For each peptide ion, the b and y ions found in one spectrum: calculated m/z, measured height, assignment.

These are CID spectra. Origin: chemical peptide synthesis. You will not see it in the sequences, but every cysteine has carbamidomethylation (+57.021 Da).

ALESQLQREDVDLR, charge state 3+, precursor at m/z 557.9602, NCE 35
[185.1284, 7] "b2", [288.2030, 3] "y2", [314.1711, 3] "b3",
[401.2031, 2] "b4", [403.2299, 6] "y3", [451.7382, 18] "y7++",
[463.7563, 3] "b8++", [502.2984, 8] "y4", [515.7675, 17] "y8++",
[528.2776, 9] "b9++", [529.2617, 6] "b5", [572.3094, 8] "y9++",
[585.7911, 11] "b10++", [617.3253, 6] "y5", [635.3253, 6] "b11++",
[636.3387, 8] "y10++", [642.3457, 5] "b6", [679.8548, 38] "y11++",
[692.8388, 1] "b12++", [744.3761, 100] "y12++", [746.3679, 6] "y6",
[749.3808, 1] "b13++", [770.4043, 4] "b7"

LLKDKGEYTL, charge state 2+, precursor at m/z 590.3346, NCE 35
[227.1754, 15] "b2", [233.1496, 12] "y2", [328.2105, 2] "b6++",
[355.2704, 5] "b3", [396.2129, 8] "y3", [470.2973, 12] "b4",
[474.2635, 12] "b8++", [477.2505, 98] "y8++", [524.7873, 100] "b9++",
[525.2555, 42] "y4", [533.7926, 60] "y9++", [582.2770, 72] "y5",
[598.3923, 5] "b5", [655.4138, 5] "b6", [710.3719, 12] "y6",
[784.4564, 23] "b7", [825.3989, 45] "y7", [947.5197, 28] "b8",
[953.4938, 52] "y8", [1048.5674, 5] "b9", [1066.5779, 2] "y9"

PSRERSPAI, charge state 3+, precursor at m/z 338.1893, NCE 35
[132.1019, 4] "y1", [300.1918, 5] "y3", [405.7145, 1] "b7++",
[441.2330, 100] "b8++", [458.2540, 7] "y8++"

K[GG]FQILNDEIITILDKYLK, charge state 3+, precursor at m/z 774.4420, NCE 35
[259.6397, 3] "b3++", [260.1969, 5] "y2", [276.1812, 5] "y4++",
[316.1818, 1] "b4++", [333.6947, 7] "y5++", [372.7238, 6] "b5++",
[390.2136, 43] "b2", [423.2602, 23] "y3", [446.7787, 5] "y7++",
[487.2587, 4] "b7++", [497.3026, 20] "y8++", [518.2722, 40] "b3",
[551.3552, 70] "y4", [553.8446, 24] "y9++", [608.3220, 12] "b9++",
[610.3867, 11] "y10++", [631.3562, 39] "b4", [664.8641, 8] "b10++",
[666.3821, 51] "y5", [674.9080, 21] "y11++", [715.3879, 19] "b11++",
[732.4214, 7] "y12++", [744.4403, 31] "b5", [779.4662, 43] "y6",
[789.4429, 34] "y13++", [828.4720, 5] "b13++", [845.9849, 60] "y14++",
[858.4832, 10] "b6", [885.9855, 10] "b14++", [892.5502, 44] "y7",
[902.5270, 71] "y15++", [950.0330, 8] "b15++", [966.5562, 97] "y16++",
[973.5101, 12] "b7", [993.5979, 100] "y8", [1031.5646, 14] "b16++",
[1040.0905, 28] "y17++", [1102.5527, 37] "b8", [1106.6820, 57] "y9",
[1215.6368, 32] "b9", [1219.7660, 11] "y10", [1328.7208, 12] "b10",
[1348.8086, 4] "y11", [1429.7686, 4] "b11", [1463.8356, 2] "y12",
[1542.8527, 3] "b12", [1577.8785, 2] "y13", [1655.9366, 1] "b13",
[1690.9625, 2] "y14", [1770.9636, 1] "b14"

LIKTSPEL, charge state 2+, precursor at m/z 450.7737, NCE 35
[132.1019, 7] "y1", [227.1754, 31] "b2", [228.6627, 2] "b4++",
[261.1445, 3] "y2", [320.7050, 6] "b6++", [337.6896, 4] "y6++",
[355.2704, 5] "b3", [358.1973, 26] "y3", [385.2263, 58] "b7++",
[394.2316, 19] "y7++", [445.2293, 1] "y4", [456.3181, 3] "b4",
[543.3501, 19] "b5", [546.2770, 7] "y5", [640.4028, 4] "b6",
[674.3719, 100] "y6", [769.4454, 50] "b7", [787.4560, 8] "y7"

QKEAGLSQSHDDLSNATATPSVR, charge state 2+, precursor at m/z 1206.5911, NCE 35
[458.2722, 43] "y4", [559.3198, 31] "y5", [630.3569, 17] "y6",
[731.4046, 23] "y7", [802.4418, 17] "y8", [893.4218, 3] "y17++",
[916.4847, 17] "y9", [949.9637, 6] "y18++", [978.4745, 17] "y19++",
[1003.5167, 31] "y10", [1013.9930, 51] "y20++", [1070.0011, 14] "b21++",
[1078.5144, 37] "y21++", [1116.6007, 100] "y11", [1119.5353, 6] "b22++",
[1181.5546, 34] "b11", [1231.6277, 86] "y12", [1296.5815, 11] "b12",
[1346.6547, 26] "y13", [1483.7135, 20] "y14", [1570.7456, 26] "y15",
[1681.7776, 9] "b16", [1698.8042, 6] "y16", [1785.8362, 17] "y17",
[1954.9100, 3] "b19", [1955.9418, 6] "y19"

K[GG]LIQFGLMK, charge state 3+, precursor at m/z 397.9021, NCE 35
[147.1128, 6] "y1", [224.6330, 4] "y4++", [235.1603, 31] "b3++",
[278.1533, 11] "y2", [298.1673, 26] "y5++", [299.1896, 63] "b4++",
[356.2292, 91] "b2", [362.1965, 57] "y6++", [372.7238, 25] "b5++",
[391.2374, 14] "y3", [418.7386, 37] "y7++", [448.2588, 57] "y4",
[457.7766, 7] "b7++", [469.3133, 43] "b3", [475.2806, 3] "y8++",
[523.2968, 13] "b8++", [595.3272, 100] "y5", [597.3719, 36] "b4",
[723.3858, 54] "y6", [744.4403, 1] "b5", [836.4698, 1] "y7",
[914.5458, 1] "b7"

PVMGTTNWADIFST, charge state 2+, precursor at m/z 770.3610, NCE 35
[354.1660, 23] "y3", [582.2770, 15] "y5", [653.3141, 23] "y6",
[701.3287, 38] "b7", [839.3934, 15] "y7", [887.4080, 31] "b8",
[958.4451, 23] "b9", [1073.4720, 38] "b10", [1186.5562, 100] "b11",
[1333.6245, 62] "b12"

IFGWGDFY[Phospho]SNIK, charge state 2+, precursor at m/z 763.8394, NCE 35
[260.1969, 2] "y2", [261.1598, 9] "b2", [318.1812, 10] "b3",
[374.2398, 3] "y3", [461.2718, 9] "y4", [504.2605, 12] "b4",
[561.2820, 5] "b5", [605.2524, 16] "y9++", [633.7632, 50] "y10++",
[676.3090, 8] "b6", [704.3015, 20] "y5", [707.2974, 39] "y11++",
[823.3774, 5] "b7", [851.3699, 22] "y6", [966.3969, 21] "y7",
[1023.4183, 100] "y8", [1066.4070, 5] "b8", [1153.4391, 2] "b9",
[1209.4976, 14] "y9", [1266.5190, 48] "y10", [1267.4819, 19] "b10",
[1380.5660, 6] "b11"

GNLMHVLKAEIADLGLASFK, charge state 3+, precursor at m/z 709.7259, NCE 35
[285.1557, 10] "b3", [294.1812, 5] "y2", [311.6816, 1] "y6++",
[368.2236, 2] "y7++", [381.2133, 13] "y3", [416.1962, 2] "b4",
[425.7371, 1] "y8++", [447.2549, 3] "b8++", [452.2504, 13] "y4",
[482.7735, 11] "b9++", [517.7977, 2] "y10++", [547.2948, 42] "b10++",
[553.2551, 11] "b5", [565.3344, 13] "y5", [582.3190, 6] "y11++",
[603.8368, 57] "b11++", [622.3559, 77] "y6", [639.3553, 22] "b12++",
[652.3235, 27] "b6", [681.8850, 7] "y13++", [696.8688, 18] "b13++",
[735.4399, 37] "y7", [738.4271, 22] "y14++", [753.4109, 54] "b14++",
[765.4076, 46] "b7", [781.9216, 22] "b15++", [787.9612, 20] "y15++",
[838.4636, 17] "b16++", [850.4669, 72] "y8", [856.4907, 69] "y16++",
[873.9822, 13] "b17++", [893.5026, 10] "b8", [917.4982, 12] "b18++",
[921.5040, 100] "y9", [964.5397, 9] "b9", [978.5530, 9] "y18++",
[991.0324, 8] "b19++", [1034.5880, 33] "y10", [1035.5745, 19] "y19++",
[1093.5823, 8] "b10", [1163.6306, 9] "y11", [1206.6664, 2] "b11",
[1234.6677, 9] "y12", [1362.7627, 1] "y13", [1475.8468, 2] "y14"

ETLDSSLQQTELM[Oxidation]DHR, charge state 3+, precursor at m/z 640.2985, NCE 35
[312.1779, 2] "y2", [344.1816, 3] "b3", [408.6871, 3] "y6++",
[459.2086, 5] "b4", [523.2402, 9] "y8++", [587.2695, 23] "y9++",
[687.3243, 69] "y5", [730.8436, 100] "y12++", [788.3570, 81] "y13++",
[844.8990, 23] "y14++", [895.4229, 2] "y15++"